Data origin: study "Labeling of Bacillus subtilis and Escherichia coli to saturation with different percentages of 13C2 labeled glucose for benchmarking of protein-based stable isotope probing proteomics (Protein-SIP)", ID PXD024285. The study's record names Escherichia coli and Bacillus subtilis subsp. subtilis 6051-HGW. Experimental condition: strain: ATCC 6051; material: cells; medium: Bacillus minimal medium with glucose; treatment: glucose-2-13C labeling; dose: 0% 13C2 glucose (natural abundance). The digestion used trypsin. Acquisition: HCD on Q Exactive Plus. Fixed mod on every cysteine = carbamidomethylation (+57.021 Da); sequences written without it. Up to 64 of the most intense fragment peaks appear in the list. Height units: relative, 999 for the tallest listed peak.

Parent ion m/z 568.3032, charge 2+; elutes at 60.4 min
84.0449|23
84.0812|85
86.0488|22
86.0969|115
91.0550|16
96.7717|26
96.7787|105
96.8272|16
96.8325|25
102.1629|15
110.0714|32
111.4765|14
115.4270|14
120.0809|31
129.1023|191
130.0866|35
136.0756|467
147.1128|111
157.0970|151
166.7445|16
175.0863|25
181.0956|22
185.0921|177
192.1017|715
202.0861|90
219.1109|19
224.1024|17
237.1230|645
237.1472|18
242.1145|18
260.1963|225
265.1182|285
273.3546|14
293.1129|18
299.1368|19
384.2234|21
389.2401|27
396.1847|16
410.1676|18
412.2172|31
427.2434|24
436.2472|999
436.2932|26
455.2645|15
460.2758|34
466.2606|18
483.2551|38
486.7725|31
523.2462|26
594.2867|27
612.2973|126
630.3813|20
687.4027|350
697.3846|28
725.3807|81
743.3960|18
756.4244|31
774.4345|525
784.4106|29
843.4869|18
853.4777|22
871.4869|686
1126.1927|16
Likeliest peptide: YTPSGGLAELK
Confidence: very strong, 99%
Could also be: nothing close
Formula: C51H82N12O17
Precursor error: -0.2 ppm
Cleavages seen: 9 of 10
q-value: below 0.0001
Source protein: Aspartate aminotransferase (aspB, P53001)
Position in protein: 63-73
Protein's organism: Bacillus subtilis
Precursor neutral mass: 1134.592 Da
Order not fixed by the main ion series: G6-L7
Assignments: imm(E-H2O) = 84.04 | imm(K-NH3) = 84.08 | imm(L/I) = 86.10 | y1-H2O = 129.10 | y1-NH3 = 130.09 | imm(Y) = 136.08 | y1 = 147.11 | internal PS-CO = 157.10 | internal PS = 185.09 | internal PSG-H2O = 224.10 | a2 = 237.12 | internal PSG = 242.11 | y2 = 260.20 | b2 = 265.12 | internal PSGG = 299.14 | y3 = 389.24 | internal PSGGL = 412.22 | y9-H2O++ = 427.24 | y9++ = 436.25 | y4 = 460.28 | internal PSGGLA = 483.26 | y10++ = 486.77 | y6 = 630.38 | y7 = 687.40 | y8-H2O = 756.42 | y8 = 774.43 | y9-H2O = 853.48 | y9 = 871.49